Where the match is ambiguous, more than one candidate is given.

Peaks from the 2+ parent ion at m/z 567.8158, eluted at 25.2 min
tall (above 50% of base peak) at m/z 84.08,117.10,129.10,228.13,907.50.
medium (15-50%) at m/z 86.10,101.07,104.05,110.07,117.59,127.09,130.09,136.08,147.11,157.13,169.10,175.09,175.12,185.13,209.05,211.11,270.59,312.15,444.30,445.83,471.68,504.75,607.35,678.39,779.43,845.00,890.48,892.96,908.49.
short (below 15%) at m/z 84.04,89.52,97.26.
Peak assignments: 175.12 -> y1; 444.30 -> y4; 607.35 -> y5; 678.39 -> y6; 779.43 -> y7; 907.50 -> y8; 228.13 -> b2; 890.48 -> y8-NH3; 211.11 -> b2-NH3; 84.04 -> immonium Q-NH3; 101.07 -> immonium Q; 136.08 -> immonium Y
Ranked matches: {"VQQTAYVVAR": "near certain"}
Molecular formula: C50H83N15O15
Mass error: -2.0 ppm
Explained intensity: 35%
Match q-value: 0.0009
Protein: DEAD-box ATP-dependent RNA helicase RhpA (deaD, A0A0K2GCU7)
Protein positions: 236-245
Residues whose order the peaks leave open: V1-Q2, V7-A9

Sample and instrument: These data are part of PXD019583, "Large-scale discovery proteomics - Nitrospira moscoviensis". Taxon: Nitrospira moscoviensis. Digestion protease: trypsin. The mass spectrometer used for acquisition was Q Exactive.